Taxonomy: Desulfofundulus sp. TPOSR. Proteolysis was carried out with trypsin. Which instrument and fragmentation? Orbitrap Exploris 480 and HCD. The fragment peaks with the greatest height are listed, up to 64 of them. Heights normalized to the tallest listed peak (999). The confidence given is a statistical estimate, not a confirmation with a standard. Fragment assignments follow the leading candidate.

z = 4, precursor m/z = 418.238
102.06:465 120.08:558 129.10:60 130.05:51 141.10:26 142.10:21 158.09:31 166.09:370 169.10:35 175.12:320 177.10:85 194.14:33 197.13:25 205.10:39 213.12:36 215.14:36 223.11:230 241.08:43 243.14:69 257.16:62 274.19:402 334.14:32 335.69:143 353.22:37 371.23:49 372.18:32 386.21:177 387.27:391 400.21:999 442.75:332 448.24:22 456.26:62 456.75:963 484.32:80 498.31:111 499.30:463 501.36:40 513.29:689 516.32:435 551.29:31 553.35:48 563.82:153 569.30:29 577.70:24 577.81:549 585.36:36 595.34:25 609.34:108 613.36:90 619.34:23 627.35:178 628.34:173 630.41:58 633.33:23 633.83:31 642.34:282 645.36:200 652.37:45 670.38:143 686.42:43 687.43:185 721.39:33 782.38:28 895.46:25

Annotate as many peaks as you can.
175.12	y1+
274.19	y2+
387.27	y3+
194.14	y3++
516.32	y4+
645.36	y5+
335.69	b5++
400.21	b6++
456.75	b7++
513.29	b8++
577.81	b9++
642.34	b10++
158.09	y1-NH3+
257.16	y2-NH3+
498.31	y4-H2O+
627.35	y5-H2O+
782.38	b6-NH3+
895.46	b7-NH3+
448.24	b7-NH3++
569.30	b9-NH3++
633.33	b10-H2O++
633.83	b10-NH3++
215.14	int LE-CO
243.14	int LE
372.18	int LEE
102.06	immonium E

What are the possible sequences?
RLERDELLEELVR
Probability correct: 99%

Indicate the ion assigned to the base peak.
You are looking at b6++ at m/z 400.21, which corresponds to the first 6 residues (RLERDE), charge 2+.

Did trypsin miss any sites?
The missed-cleavage count is 2, with no cut after R1 and R4.